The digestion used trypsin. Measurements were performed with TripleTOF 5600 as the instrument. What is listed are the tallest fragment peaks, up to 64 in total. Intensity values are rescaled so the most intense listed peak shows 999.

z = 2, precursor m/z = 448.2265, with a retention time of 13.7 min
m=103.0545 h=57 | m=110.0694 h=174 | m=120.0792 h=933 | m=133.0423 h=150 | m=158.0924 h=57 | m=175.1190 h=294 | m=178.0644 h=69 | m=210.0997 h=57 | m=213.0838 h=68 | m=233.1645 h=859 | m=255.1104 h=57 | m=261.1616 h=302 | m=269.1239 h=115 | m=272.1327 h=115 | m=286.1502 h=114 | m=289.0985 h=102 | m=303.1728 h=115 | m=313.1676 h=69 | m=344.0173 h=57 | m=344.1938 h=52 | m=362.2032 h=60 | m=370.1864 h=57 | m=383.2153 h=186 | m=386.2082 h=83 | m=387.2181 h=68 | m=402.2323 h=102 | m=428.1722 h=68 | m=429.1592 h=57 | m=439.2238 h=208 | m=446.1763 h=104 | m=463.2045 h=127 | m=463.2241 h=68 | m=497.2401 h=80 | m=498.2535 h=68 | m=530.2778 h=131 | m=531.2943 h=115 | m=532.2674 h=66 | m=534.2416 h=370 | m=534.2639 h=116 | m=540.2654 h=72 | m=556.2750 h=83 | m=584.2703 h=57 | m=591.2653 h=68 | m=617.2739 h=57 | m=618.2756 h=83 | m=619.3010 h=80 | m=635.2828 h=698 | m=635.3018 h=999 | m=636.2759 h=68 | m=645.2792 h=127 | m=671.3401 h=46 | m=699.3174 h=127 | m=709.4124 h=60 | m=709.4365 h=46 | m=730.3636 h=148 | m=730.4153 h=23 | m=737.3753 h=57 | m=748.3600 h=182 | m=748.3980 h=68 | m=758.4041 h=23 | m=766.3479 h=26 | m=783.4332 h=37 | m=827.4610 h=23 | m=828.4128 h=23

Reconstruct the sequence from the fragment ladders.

From precursor m/z 448.2265 and charge 2+, the neutral mass comes to 894.438 Da.

y series, read from the C-terminus, beginning at water plus a proton (19.018):
y1 175.1190: +156.1012 = R
y2 303.1728: +128.0538 = Q
y3 463.2045: +160.0317 = C(+57.02)
y4 534.2416: +71.0371 = A
y5 635.3018: +101.0602 = T
MH+ exceeds the last y ion by 260.14, corresponding to a mass that would fit F + L/I

Starting from a proton (1.007), the b series reads from the N-terminus:
b2 261.1616: +260.1543 = a mass that would fit F + L/I
b3 362.2032: +101.0416 = T

Sequence with mass gaps: (260.1543 Da)TAC[+57.0215]QR.

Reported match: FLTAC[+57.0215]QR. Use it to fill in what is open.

The gap of 260.1543 is FL, calculated 260.152.
Peptide mass: 894.438 Da (calculated).

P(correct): 99%
Peak labels:
120.0792: imm(F)
133.0423: imm(C(cam))
158.0924: y1-NH3
175.1190: y1
233.1645: a2
261.1616: b2
286.1502: y2-NH3
303.1728: y2
344.1938: b3-H2O
362.2032: b3
439.2238: prec-H2O++
446.1763: y3-NH3
463.2045: y3
534.2416: y4
617.2739: y5-H2O
618.2756: y5-NH3
635.3018: y5
730.3636: y6-H2O
748.3600: y6